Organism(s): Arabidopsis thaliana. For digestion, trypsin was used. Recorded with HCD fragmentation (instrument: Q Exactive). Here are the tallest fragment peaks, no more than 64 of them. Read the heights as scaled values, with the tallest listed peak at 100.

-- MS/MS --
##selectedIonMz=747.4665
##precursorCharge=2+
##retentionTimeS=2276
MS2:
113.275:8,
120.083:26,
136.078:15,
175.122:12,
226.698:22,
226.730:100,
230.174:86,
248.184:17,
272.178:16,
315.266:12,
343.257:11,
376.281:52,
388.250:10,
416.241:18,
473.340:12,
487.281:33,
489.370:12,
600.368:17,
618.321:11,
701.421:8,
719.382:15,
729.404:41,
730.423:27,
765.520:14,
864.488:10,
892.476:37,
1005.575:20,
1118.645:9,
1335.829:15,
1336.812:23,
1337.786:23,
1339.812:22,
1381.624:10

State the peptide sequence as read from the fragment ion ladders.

The precursor sits at m/z 747.4665 with charge 2+, so the neutral mass is 1492.918 Da.

y series, reading in from the C-terminus, initial value water plus a proton (19.018):
y1 376.281: +357.263 = K(+229.16)
y2 489.370: +113.089 = L/I
y4 765.520: +276.150 = tentatively L/I + Y, order unknown
Going from the last y ion to the whole peptide (MH+): 728.41 = an unresolved gap

b series, N-terminal residue first, counted from a proton (1.007):
b? 416.241: +415.234 = tentatively W, or A + D, or E + G, after taking off the terminal +229.16, order unknown
b? 487.281: +71.040 = A
b? 600.368: +113.087 = L/I
b? 729.404: +129.036 = E
b? 892.476: +163.072 = Y
b? 1005.575: +113.099 = L/I
b? 1118.645: +113.070 = L/I
Gap between the last b ion and the whole peptide (MH+, less water): 357.27 = K(+229.16)

These singly charged ions give only part of the sequence: (415.234 Da)ALEYLLK[TMT6plex]. Leu and Ile weigh the same, so both are written L.

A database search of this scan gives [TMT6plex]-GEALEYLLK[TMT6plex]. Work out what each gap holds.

- [TMT6plex]-GE: calculated 415.227, observed 415.234
The peptide's calculated mass is 1492.891 Da.

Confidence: high, 99%
Fragment annotation:
136.078,Y immonium
230.174,intact tag
376.281,y1
388.250,a2
416.241,b2
487.281,b3
489.370,y2
600.368,b4
701.421,a5
729.404,b5
765.520,y4
864.488,a6
892.476,b6
1005.575,b7
1118.645,b8